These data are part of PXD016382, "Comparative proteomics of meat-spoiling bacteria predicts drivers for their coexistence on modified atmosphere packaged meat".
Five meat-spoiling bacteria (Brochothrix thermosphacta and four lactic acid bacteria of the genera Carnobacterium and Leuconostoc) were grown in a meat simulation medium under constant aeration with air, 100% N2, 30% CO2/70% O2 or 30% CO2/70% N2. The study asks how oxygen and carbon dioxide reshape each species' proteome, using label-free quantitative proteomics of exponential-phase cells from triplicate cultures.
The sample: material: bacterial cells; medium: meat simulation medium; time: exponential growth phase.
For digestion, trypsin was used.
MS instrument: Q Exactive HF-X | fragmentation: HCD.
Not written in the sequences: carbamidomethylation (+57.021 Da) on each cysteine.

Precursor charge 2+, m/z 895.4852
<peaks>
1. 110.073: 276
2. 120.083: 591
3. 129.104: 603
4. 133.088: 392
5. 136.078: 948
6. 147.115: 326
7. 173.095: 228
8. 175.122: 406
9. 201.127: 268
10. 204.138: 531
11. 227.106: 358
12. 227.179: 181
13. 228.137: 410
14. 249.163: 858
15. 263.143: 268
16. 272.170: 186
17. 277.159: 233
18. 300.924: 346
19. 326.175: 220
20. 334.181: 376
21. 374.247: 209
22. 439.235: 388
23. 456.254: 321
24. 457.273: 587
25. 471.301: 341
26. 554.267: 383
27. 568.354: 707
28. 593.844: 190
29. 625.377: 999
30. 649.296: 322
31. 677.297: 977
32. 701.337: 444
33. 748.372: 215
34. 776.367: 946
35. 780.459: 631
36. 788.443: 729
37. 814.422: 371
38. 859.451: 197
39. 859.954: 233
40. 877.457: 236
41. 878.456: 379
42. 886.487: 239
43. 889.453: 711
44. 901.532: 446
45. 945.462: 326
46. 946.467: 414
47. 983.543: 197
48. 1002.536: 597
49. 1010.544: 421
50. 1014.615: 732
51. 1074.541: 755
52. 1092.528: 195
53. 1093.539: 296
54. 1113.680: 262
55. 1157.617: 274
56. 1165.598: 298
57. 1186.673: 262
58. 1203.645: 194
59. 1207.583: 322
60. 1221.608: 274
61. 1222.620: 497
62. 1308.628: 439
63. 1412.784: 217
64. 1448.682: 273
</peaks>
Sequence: [Gln->pyro-Glu]-QEALDHVLLYGPPGLGK
Estimated probability: 90%
Close rivals: n/a
Molecular formula: C83H128N20O24; Calculated monoisotopic mass: 1788.9410 Da; Matched intensity: 46%; Backbone bonds with an ion: 10 of 16; Protein: Holliday junction branch migration complex subunit RuvB (ruvB, A0A1D2KC19); Residues: 50-66; Protein's organism: Brochothrix thermosphacta; Observed mass: 1788.956 Da
Identified fragments:
110.073: imm. H
129.104: y(1)-H2O
136.078: imm. Y
147.115: y(1)
204.138: y(2)
227.179: LL internal
228.137: GLG internal
374.247: y(4)
471.301: y(5)
568.354: y(6)
625.377: y(7)
677.297: b(6)
748.372: a(7)
776.367: b(7)
788.443: y(8)
886.487: precursor-H2O²⁺
889.453: b(8)
901.532: y(9)
1002.536: b(9)
1014.615: y(10)
1113.680: y(11)
1165.598: b(10)
1222.620: b(11)
Likely also present: YLGM[Oxidation]TNFMLFDTYR [z=2] - y(1) 175.122, b(2) 277.159, b(3) 334.181, y(3) 439.235, y(4) 554.267, y(5) 701.337, y(6) 814.422, y(7) 945.462, y(8) 1092.528